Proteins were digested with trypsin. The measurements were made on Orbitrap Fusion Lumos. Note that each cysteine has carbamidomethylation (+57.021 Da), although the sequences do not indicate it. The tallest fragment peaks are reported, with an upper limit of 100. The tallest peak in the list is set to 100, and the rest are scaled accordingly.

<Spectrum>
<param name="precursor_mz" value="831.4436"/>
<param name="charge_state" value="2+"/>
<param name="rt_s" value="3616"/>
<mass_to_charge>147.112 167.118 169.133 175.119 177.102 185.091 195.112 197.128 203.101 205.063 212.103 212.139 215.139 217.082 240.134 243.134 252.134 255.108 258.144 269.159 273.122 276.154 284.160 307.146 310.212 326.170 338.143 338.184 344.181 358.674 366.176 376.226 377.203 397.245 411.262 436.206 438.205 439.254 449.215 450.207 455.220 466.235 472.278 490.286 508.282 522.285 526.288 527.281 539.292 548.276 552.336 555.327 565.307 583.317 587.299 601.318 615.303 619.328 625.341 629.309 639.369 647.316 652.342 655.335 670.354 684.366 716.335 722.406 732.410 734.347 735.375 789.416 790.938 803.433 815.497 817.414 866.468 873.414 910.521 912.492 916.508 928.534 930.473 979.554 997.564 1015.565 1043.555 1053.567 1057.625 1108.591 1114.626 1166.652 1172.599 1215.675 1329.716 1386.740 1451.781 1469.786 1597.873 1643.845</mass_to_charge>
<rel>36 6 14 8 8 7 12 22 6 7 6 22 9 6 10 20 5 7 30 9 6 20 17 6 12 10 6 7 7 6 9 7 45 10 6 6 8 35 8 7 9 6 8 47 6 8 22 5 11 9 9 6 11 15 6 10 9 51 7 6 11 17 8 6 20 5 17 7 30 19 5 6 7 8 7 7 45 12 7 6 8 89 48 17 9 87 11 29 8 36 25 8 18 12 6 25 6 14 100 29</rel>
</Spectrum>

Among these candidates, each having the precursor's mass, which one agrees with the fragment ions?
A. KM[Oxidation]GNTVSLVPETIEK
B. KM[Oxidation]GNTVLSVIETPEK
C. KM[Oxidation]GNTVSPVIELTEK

Candidate C: KM[Oxidation]GNTVSPVIELTEK.

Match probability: 0.99
Annotated peaks: y1 at 147.112, internal PV-CO at 169.133, internal SP at 185.091, internal PV at 197.128, internal M[Oxidation]G at 205.063, b2-CH4SO at 212.139, internal LT at 215.139, internal IE at 243.134, y2-H2O at 258.144, b3-CH4SO at 269.159, y2 at 276.154, internal VSP at 284.160, internal PVI at 310.212, internal ELT-H2O at 326.170, internal ELT at 344.181, b7-H2O^2+ at 358.674, y3 at 377.203, internal SPVI at 397.245, internal PVIE at 439.254, y4-H2O at 472.278, y4 at 490.286, y9^2+ at 508.282, b10^2+ at 522.285, internal PVIEL at 552.336, b6-CH4SO at 583.317, y5-H2O at 601.318, y5 at 619.328, b6-H2O at 629.309, b6 at 647.316, b7-CH4SO at 670.354, b7-H2O at 716.335, y6 at 732.410, b7 at 734.347, b9-CH4SO at 866.468, y8-H2O at 910.521, y8 at 928.534, b9 at 930.473, b10-CH4SO at 979.554, y9-H2O at 997.564, y9 at 1015.565, b10 at 1043.555, b11-CH4SO at 1108.591, y10 at 1114.626, b11 at 1172.599, y11 at 1215.675, y12 at 1329.716, b13 at 1386.740, y14-CH4SO at 1469.786